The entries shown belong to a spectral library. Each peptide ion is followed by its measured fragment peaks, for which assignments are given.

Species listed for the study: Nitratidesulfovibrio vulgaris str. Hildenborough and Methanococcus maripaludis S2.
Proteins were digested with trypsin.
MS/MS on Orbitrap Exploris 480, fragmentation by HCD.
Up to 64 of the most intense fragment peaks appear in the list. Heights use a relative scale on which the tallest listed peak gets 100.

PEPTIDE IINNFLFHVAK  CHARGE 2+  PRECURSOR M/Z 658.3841
(110.072,6) [H immonium] (120.081,6) [F immonium] (129.103,8) [y1-H2O] (130.087,5) [y1-NH3] (147.113,9) [y1] (169.135,4) (197.130,4) (199.181,100) [a2]
(218.151,14) [y2] (227.176,42) [b2] (228.136,7) [int. IN] (229.094,12) [int. NN] (237.136,6) [int. HV] (285.137,4) [int. FH] (317.220,11) [y3] (341.219,7) [b3]
(342.179,3) [int. INN] (376.163,10) [int. NNF] (384.206,6) [int. FHV] (398.220,7) [int. LFH] (454.279,30) [y4] (455.265,5) [b4] (472.222,4) (488.277,4) [y8^2+]
(489.229,19) (497.288,5) [int. LFHV] (536.781,11) [y9-NH3^2+] (545.296,16) [y9^2+] (545.785,6) (585.305,4) [b5-NH3] (593.328,6) [y10-NH3^2+] (601.348,31) [y5]
(601.838,10) [y10^2+] (602.343,14) [y10^2+ isotope] (644.356,5) (649.874,5) [parent-NH3^2+] (650.272,5) (714.431,33) [y6] (715.393,12) (745.380,4)
(756.353,4) (758.403,6) (773.376,14) (781.319,11) (844.459,5) (846.425,4) (855.418,5) (861.500,26) [y7]
(872.446,19) (880.392,7) (943.485,11) (975.545,28) [y8] (977.438,34) (985.531,3) (986.521,4) (999.548,4) [b8]
(1071.575,3) (1072.558,19) [y9-NH3] (1089.589,90) [y9] (1098.614,3) [b9] (1100.558,8) (1185.652,3) [y10-NH3] (1202.679,11) [y10] (1213.633,7)
P(correct): 0.99

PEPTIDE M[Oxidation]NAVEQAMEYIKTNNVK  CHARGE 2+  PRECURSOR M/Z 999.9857
(111.175,11) (129.103,16) [y1-H2O] (136.076,6) [Y immonium] (147.113,7) [y1] (198.088,6) [b2-CH4SO] (217.064,7) (246.181,6) [y2] (262.086,54) [b2]
(269.125,14) [b3-CH4SO] (316.095,6) [b3-NH3] (333.123,100) [b3] (360.225,7) [y3] (368.192,8) [b4-CH4SO] (387.170,9) (404.199,22) [a4] (432.192,37) [b4]
(474.268,12) [y4] (557.305,10) [y5-H2O] (561.235,17) [b5] (575.316,28) [y5] (685.402,5) [y6-H2O] (686.391,6) [y6-NH3] (689.291,9) [b6] (703.412,44) [y6]
(743.312,5) [b7-NH3] (760.327,13) [b7] (762.393,7) (775.416,10) (775.749,10) (776.076,8) (784.384,5) (816.502,15) [y7]
(833.932,7) [y14^2+] (834.446,7) (837.437,7) (869.445,11) [y15^2+] (869.961,8) (884.544,8) (917.437,5) (954.480,6)
(956.525,6) (959.483,10) (959.973,19) (967.989,36) [parent-CH4SO^2+] (968.489,52) [parent-CH4SO^2+ isotope] (972.519,12) (979.561,23) [y8] (982.518,17)
(990.473,6) (991.000,7) (991.482,21) [parent-NH3^2+] (1020.405,6) (1089.546,5) (1108.604,22) [y9] (1236.626,7) (1239.645,34) [y10]
(1293.644,5) [y11-NH3] (1310.684,34) [y11] (1365.666,6) (1421.708,12) [y12-NH3] (1438.740,22) [y12] (1550.779,8) (1567.785,32) [y13] (1666.855,12) [y14]
P(correct): 0.99